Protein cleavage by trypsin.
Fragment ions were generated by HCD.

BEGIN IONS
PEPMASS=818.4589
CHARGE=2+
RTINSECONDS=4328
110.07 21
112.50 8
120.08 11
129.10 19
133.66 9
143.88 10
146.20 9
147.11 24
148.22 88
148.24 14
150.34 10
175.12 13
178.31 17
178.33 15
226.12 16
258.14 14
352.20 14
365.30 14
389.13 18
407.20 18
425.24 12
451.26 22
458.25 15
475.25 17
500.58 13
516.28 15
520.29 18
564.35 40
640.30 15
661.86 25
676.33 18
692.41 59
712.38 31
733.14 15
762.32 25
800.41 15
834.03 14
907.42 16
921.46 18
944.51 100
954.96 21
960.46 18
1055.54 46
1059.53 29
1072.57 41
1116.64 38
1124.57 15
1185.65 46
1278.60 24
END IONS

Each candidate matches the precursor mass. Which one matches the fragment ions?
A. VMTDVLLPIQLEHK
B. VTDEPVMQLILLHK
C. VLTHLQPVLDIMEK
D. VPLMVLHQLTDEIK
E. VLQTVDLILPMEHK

The answer is C. Matches (b and y ions) = 1 for A, 1 for B, 11 for C, 1 for D and 2 for E.

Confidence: 99%
Interpreted peaks:
imm. H 110.07
y1-18 129.10
y1 147.11
int(QP) 226.12
y2-18 258.14
int(LTH) 352.20
y3 407.20
int(PVLD) 425.24
b4 451.26
b5 564.35
y11^2+ 661.86
b6 692.41
y12^2+ 712.38
y8 944.51
y9-17 1055.54
y9 1072.57
b10 1116.64
y10 1185.65